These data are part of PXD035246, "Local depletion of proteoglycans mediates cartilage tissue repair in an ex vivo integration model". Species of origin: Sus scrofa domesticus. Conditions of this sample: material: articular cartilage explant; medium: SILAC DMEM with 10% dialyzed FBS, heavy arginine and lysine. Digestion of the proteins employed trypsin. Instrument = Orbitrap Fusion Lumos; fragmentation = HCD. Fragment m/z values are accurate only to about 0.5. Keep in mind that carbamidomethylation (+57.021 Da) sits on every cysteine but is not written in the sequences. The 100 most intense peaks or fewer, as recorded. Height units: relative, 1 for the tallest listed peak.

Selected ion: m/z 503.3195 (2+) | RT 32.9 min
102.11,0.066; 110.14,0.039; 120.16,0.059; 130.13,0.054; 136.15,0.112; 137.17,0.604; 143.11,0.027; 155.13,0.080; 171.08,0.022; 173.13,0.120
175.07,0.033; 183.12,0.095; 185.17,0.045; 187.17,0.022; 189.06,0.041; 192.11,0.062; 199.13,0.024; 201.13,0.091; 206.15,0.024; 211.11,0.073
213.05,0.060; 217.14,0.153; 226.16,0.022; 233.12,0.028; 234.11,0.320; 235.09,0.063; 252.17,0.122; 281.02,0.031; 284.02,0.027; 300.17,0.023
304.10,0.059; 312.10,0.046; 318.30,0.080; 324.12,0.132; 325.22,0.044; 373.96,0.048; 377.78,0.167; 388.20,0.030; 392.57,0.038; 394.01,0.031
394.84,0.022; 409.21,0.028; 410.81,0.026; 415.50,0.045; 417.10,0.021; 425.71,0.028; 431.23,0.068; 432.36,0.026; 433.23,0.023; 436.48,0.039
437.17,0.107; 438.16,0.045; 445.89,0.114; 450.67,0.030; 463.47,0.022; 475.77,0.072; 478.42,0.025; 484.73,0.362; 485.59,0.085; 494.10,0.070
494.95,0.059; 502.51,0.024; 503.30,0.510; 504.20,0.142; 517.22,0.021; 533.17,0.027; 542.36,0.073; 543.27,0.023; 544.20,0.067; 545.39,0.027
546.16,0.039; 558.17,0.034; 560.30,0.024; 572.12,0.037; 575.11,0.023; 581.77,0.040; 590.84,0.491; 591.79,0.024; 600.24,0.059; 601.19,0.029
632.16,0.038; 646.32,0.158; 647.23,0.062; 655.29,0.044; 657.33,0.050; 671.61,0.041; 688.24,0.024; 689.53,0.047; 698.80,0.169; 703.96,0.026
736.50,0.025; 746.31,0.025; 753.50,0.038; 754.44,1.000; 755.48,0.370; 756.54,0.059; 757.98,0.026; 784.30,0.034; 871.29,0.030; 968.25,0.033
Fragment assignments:
| m/z | ion |
|---|---|
| 754.44 | y6 |
| 137.17 | y1-H2O |
| 755.48 | y6 isotope |
| 234.11 | b2-H2O |
| 377.78 | y6++ |
| 252.17 | b2 |
| 445.89 | y7++ |
| 136.15 | imm Y |
| 155.13 | y1 |
| 318.30 | y2 |
| 431.23 | y3 |
| 432.36 | y3 isotope |
Peptide matches:
1. DK(+8)PLIIYK(+8) | 99%
Modifications: a heavy SILAC label on K2 and a heavy SILAC label on K8; Monoisotopic mass: 1004.6241 Da; Precursor mass error: +0.3 ppm; Bonds covered: 5 of 7; Precursor neutral mass: 1004.624 Da; Order not fixed by the main ion series: P3-I5